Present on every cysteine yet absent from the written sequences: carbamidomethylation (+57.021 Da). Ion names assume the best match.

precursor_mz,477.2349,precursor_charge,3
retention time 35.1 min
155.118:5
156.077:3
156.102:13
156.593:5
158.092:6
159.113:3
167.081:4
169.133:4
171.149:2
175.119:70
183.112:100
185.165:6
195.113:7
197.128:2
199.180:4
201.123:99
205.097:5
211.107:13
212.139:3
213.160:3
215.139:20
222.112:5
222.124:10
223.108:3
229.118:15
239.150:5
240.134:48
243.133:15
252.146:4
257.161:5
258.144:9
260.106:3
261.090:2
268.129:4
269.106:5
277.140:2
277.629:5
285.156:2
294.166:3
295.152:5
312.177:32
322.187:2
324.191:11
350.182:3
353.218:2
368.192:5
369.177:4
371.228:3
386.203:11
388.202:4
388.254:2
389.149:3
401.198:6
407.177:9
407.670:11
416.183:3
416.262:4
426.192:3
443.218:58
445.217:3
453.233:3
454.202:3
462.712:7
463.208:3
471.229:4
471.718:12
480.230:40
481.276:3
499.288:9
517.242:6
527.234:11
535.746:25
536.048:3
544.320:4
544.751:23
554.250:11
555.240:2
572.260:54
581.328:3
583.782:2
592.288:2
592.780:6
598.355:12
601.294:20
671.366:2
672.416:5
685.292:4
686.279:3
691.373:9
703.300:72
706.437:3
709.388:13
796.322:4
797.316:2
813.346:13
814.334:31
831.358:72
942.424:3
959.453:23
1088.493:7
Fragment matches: y1 175.119 | y2 312.177 | y2²⁺ 156.593 | y3 443.218 | y3²⁺ 222.112 | y4 572.260 | y5 703.300 | y6 831.358 | y6²⁺ 416.183 | y7 959.453 | y7²⁺ 480.230 | y8 1088.493 | y8²⁺ 544.751 | y9²⁺ 601.294 | y9³⁺ 401.198 | b2 229.118 | y1-NH3 158.092 | y2-H2O 294.166 | y2-NH3 295.152 | y3-NH3 426.192 | y4-H2O 554.250 | y4-H2O²⁺ 277.629 | y5-H2O 685.292 | y5-NH3 686.279 | y6-H2O 813.346 | y6-NH3 814.334 | y6-H2O²⁺ 407.177 | y6-NH3²⁺ 407.670 | y7-NH3 942.424 | y7-NH3²⁺ 471.718 | y8-H2O²⁺ 535.746 | y9-H2O²⁺ 592.288 | y9-NH3²⁺ 592.780 | b2-H2O 211.107 | b3-H2O 324.191 | b4-H2O 453.233 | b5-H2O 581.328 | b6-H2O 709.388 | a2 201.123 | precursor-H2O³⁺ 471.229 | int(VL-CO) 185.165 | int(VL) 213.160 | int(LE-CO) 215.139 | int(EK-H2O) 240.134 | int(LE) 243.133 | int(KQ) 257.161 | int(EK) 258.144 | int(QM) 260.106 | int(ME) 261.090 | int(MH) 269.106 | int(LEK-H2O) 353.218 | int(EKQ-H2O) 368.192 | int(LEK) 371.228 | int(EKQ) 386.203 | int(KQM) 388.202 | int(QME) 389.149 | int(LEKQ) 499.288 | int(EKQM) 517.242
Candidates:
1. EVLEKQMEMHR	high
Mods: none
Molecular formula: C59H100N18O19S2
Monoisotopic mass: 1428.6854 Da
Error: -1.7 ppm
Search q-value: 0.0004
Source protein: Kinesin heavy chain (P21613)
Neutral mass: 1428.683 Da
Residues the ladder does not order: E1-V2

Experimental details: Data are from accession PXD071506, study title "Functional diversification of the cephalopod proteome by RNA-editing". Organisms in this study: Homo sapiens and Doryteuthis pealeii. Multi-protease digestion for abundance proteomics, phosphopeptide enrichment, and solvent-shift protein stability assays; LC-MS/MS on an Orbitrap Exploris 480. Protease for the digest: trypsin. MS/MS on Orbitrap Exploris 480, fragmentation by HCD.